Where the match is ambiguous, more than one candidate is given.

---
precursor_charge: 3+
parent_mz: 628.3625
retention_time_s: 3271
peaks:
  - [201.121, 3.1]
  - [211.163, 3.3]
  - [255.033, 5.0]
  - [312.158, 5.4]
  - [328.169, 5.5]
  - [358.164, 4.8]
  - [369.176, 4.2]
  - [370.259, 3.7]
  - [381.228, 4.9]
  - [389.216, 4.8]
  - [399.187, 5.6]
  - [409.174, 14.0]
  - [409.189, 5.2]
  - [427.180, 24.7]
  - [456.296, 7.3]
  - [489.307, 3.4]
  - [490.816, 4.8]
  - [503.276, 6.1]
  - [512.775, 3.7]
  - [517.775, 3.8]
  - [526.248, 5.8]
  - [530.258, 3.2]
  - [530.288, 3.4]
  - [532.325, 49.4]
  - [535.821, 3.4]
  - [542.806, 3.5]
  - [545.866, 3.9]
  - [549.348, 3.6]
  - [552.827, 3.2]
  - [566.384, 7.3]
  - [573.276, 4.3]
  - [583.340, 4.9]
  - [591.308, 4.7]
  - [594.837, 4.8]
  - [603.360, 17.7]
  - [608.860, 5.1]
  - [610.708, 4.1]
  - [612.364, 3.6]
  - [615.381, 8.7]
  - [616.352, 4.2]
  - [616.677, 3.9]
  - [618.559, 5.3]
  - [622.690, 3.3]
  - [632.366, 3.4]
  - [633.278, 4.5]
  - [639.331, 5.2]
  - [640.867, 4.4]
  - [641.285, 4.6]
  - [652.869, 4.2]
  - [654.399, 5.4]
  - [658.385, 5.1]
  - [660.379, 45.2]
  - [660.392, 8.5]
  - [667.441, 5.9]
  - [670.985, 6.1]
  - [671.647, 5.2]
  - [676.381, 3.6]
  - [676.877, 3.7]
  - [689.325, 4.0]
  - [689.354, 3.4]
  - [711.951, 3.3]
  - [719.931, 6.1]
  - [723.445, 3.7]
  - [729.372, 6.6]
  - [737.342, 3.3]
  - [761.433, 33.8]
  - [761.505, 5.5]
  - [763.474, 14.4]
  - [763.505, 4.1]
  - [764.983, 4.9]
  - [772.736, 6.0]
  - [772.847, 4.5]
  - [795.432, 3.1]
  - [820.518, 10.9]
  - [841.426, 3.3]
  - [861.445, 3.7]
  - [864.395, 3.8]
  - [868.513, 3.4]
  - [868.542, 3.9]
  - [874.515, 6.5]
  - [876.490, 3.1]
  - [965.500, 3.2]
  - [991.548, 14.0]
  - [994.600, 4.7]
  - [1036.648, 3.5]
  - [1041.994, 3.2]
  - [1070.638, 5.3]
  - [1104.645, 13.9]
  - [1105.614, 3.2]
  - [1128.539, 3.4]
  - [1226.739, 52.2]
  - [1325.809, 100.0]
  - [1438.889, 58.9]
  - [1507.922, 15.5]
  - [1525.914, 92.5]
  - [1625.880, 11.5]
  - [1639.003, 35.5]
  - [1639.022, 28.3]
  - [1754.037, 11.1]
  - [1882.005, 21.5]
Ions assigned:
y13	1438.889
y14	1525.914
y14^2	763.474
y15	1639.003
y16	1754.037
b3	358.164
y14-18	1507.922
y16-18^2	868.513
b4-18	427.180
prec-17^3	622.690
Top candidate: EDLSGNDVARKLLILAR
Confidence: 0.80

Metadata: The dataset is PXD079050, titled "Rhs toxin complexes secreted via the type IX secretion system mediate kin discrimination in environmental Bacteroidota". Sample organism: Chryseobacterium nematophagum. The sample: material: culture supernatant (secreted proteins); genotype: wild type; time: overnight culture; extract: TCA precipitation. Digestion protease: trypsin. Spectra from timsTOF HT.